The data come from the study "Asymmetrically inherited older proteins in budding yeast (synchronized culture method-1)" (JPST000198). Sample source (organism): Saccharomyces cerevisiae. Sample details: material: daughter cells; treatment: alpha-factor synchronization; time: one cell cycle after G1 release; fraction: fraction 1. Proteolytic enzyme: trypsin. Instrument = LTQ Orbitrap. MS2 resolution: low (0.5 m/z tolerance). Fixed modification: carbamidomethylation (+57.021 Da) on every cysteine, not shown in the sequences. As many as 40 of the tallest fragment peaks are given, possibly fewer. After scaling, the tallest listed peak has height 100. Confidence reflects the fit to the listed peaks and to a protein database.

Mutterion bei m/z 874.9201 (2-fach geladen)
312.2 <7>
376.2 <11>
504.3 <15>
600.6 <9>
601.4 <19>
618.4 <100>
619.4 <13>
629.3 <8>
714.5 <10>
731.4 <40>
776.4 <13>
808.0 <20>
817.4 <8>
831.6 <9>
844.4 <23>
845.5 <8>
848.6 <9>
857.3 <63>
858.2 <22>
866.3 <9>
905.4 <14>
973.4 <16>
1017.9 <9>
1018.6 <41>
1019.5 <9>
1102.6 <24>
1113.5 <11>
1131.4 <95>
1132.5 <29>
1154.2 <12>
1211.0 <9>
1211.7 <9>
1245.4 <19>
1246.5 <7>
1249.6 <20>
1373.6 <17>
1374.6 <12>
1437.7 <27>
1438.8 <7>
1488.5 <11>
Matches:
  DPVSTFEELLNQDNK (99%)
Mods: none; Calculated monoisotopic mass: 1747.8265 Da; Error: -0.5 ppm; Intensity explained: 74%; Bonds covered: 11 of 14; Protein match: Glutamate--cysteine ligase (GSH1, P32477); Protein positions: 417-431; Species: Saccharomyces cerevisiae; Stretches of unproven order: P2-V3, S4-T5, N14-K15
What each peak is: 312.2: b3; 376.2: y3; 504.3: y4; 618.4: y5; 619.4: y5 isotope; 629.3: b6-H2O; 731.4: y6; 776.4: b7; 817.4: y14++; 844.4: y7; 845.5: y7 isotope; 905.4: b8; 973.4: y8; 1018.6: b9; 1019.5: b9 isotope; 1102.6: y9; 1113.5: b10-H2O; 1131.4: b10; 1132.5: b10 isotope; 1245.4: b11; 1246.5: b11 isotope; 1249.6: y10; 1373.6: b12; 1374.6: b12 isotope; 1437.7: y12; 1438.8: y12 isotope; 1488.5: b13